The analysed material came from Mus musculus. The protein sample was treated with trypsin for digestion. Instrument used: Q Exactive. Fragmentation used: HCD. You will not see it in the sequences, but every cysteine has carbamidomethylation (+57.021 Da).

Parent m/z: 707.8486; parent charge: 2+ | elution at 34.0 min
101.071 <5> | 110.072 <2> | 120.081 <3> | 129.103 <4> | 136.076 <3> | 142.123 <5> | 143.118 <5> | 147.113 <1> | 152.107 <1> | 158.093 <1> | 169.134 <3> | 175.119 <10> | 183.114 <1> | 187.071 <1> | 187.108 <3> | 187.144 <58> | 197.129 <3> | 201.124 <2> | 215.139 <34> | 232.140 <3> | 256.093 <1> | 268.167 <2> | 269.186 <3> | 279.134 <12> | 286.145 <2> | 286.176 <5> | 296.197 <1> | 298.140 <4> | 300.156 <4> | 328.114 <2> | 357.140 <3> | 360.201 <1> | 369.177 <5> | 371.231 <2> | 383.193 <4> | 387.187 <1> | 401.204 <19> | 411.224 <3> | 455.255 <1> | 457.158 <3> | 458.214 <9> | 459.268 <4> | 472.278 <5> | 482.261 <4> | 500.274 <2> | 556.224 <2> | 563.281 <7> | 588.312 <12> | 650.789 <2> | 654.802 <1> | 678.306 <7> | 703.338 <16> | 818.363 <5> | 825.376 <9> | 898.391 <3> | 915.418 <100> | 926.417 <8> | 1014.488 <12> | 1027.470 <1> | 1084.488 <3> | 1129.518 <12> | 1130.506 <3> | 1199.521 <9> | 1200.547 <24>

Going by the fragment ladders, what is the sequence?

Precursor m/z 707.8486 at 2+ works out to 1413.683 Da neutral mass.

Beginning at water plus a proton (19.018), read the y ions from the C-terminus:
y1 175.119: +156.101 = R
y2 232.140: +57.021 = G
y3 360.201: +128.061 = Q
y4 459.268: +99.067 = V
y5 588.312: +129.044 = E
y6 703.338: +115.026 = D
y7 818.363: +115.025 = D
y8 915.418: +97.055 = P
y9 1014.488: +99.070 = V
y10 1129.518: +115.030 = D
y11 1200.547: +71.029 = A
Mass difference, last y ion to MH+: 214.14 = maybe L/I + T; order not shown

b ions: N-terminus first, starting mass one proton (1.007):
b2 215.139: +214.132 = maybe L/I + T; order not shown
b3 286.176: +71.037 = A
b4 401.204: +115.028 = D
b5 500.274: +99.070 = V

That gives <gap 214.132>ADVPDDEVQGR; these steps do not settle the rest.

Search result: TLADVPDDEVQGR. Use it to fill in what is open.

214.132 = TL (calculated 214.132)
Total: 1413.674 Da calculated, 1413.683 Da from the precursor.

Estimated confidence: 90%
Assignments:
* 101.071 = immonium Q
* 158.093 = y1-NH3
* 175.119 = y1
* 187.071 = internal AD
* 187.144 = a2
* 197.129 = b2-H2O
* 215.139 = b2
* 232.140 = y2
* 268.167 = b3-H2O
* 286.176 = b3
* 300.156 = internal LAD
* 328.114 = internal PDD
* 360.201 = y3
* 383.193 = b4-H2O
* 401.204 = b4
* 457.158 = internal PDDE
* 458.214 = y8++
* 459.268 = y4
* 472.278 = a5
* 482.261 = b5-H2O
* 500.274 = b5
* 556.224 = internal PDDEV
* 588.312 = y5
* 703.338 = y6
* 818.363 = y7
* 898.391 = y8-NH3
* 915.418 = y8
* 1014.488 = y9
* 1129.518 = y10
* 1200.547 = y11